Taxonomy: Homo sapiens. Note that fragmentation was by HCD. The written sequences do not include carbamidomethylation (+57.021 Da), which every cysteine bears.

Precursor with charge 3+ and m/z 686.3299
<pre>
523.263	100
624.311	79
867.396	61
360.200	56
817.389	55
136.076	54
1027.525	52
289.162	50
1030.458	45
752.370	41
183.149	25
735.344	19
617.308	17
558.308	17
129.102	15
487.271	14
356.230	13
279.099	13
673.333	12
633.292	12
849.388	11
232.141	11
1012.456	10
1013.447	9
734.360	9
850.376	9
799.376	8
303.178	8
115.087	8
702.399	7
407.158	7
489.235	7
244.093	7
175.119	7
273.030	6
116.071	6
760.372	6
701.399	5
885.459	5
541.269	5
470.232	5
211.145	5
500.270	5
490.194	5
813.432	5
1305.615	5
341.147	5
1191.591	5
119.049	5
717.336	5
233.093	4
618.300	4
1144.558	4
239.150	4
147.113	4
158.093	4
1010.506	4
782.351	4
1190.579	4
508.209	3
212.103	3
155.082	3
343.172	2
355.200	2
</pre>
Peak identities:
mz,ion
136.076,immonium Y
155.082,int(GP)
158.093,y1-NH3
175.119,y1
183.149,int(PI-CO)
211.145,int(PI)
232.141,y2
239.150,b2-H2O
244.093,int(DQ)
279.099,int(YD)
289.162,y3
343.172,y4-NH3
355.200,int(SGPI)
356.230,b3
360.200,y4
407.158,int(YDQ)
487.271,b4
489.235,int(PIYD)
523.263,y5
558.308,b5
624.311,y6
673.333,b6
717.336,b13++
734.360,y7-H2O
735.344,y7-NH3
752.370,y7
760.372,b7
799.376,b8-H2O
817.389,b8
850.376,y8-NH3
867.396,y8
1010.506,b10-NH3
1012.456,y9-H2O
1027.525,b10
1030.458,y9
1190.579,b11
1191.591,b11 M+1
1305.615,b12
Best candidate: KQVMADSGPIYDQTYAGGR 0.99
Chemical formula: C88H137N25O30S | Calculated mass: 2055.9684 Da | Mass error: -0.3 ppm | Intensity explained: 83% | Bonds covered: 15 of 18 | Protein match: Thrombospondin-2 (THBS2, P35442) | Position in protein: 1131-1149 | Observed mass: 2055.968 Da